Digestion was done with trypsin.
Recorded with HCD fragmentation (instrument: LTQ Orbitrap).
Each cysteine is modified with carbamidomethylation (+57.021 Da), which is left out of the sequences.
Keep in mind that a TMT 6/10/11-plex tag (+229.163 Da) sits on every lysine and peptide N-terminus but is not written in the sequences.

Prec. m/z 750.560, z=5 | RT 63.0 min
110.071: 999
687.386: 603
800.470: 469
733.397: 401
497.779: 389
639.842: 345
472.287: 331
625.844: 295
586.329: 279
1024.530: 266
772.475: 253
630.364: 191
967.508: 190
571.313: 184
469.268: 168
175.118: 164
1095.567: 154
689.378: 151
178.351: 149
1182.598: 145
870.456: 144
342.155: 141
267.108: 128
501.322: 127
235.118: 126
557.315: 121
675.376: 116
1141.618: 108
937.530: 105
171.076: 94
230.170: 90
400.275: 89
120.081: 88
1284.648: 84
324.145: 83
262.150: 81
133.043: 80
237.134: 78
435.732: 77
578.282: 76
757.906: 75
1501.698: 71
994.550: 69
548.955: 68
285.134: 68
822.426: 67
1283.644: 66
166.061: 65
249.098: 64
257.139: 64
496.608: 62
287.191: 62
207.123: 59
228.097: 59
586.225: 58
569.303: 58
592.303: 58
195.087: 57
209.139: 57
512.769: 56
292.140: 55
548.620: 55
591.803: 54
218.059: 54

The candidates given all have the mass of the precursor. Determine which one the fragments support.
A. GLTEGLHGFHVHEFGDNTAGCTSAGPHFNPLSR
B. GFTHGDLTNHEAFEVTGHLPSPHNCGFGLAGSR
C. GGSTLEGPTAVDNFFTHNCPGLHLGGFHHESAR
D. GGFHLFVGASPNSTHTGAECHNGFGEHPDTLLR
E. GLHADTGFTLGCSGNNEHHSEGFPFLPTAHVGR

Candidate A. Looking at matched b and y ions, we get 31 for A, 3 for B, 2 for C, 2 for D and 4 for E.

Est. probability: 0.99
Ions assigned: H immonium (110.071), b(5) (687.386), b(6) (800.470), y(6) (733.397), b(8)²⁺ (497.779), b(10)²⁺ (639.842), y(4) (472.287), y(5) (586.329), y(9) (1024.530), a(6) (772.475), b(4) (630.364), y(8) (967.508), b(9)²⁺ (571.313), b(7)²⁺ (469.268), y(1) (175.118), y(10) (1095.567), b(11)²⁺ (689.378), y(11) (1182.598), y(7) (870.456), internal-HGF (342.155), internal-HE (267.108), b(3) (501.322), internal-PH (235.118), b(9) (1141.618), b(7) (937.530), cleaved tag (230.170), b(2) (400.275), F immonium (120.081), y(12) isotope (1284.648), y(2) (262.150), C(cam) immonium (133.043), internal-HV (237.134), y(7)²⁺ (435.732), b(12)²⁺ (757.906), b(8) (994.550), b(13)³⁺ isotope (548.955), internal-FH (285.134), b(13)²⁺ (822.426), y(12) (1283.644), internal-HE-H2O (249.098), internal-FH-CO (257.139), b(1) (287.191), internal-PH-CO (207.123), y(5)-NH3 (569.303), y(11)²⁺ isotope (592.303), internal-HG (195.087), internal-HV-CO (209.139), y(9)²⁺ (512.769), internal-GPH (292.140), b(13)³⁺ (548.620), y(11)²⁺ (591.803), internal-GC (218.059)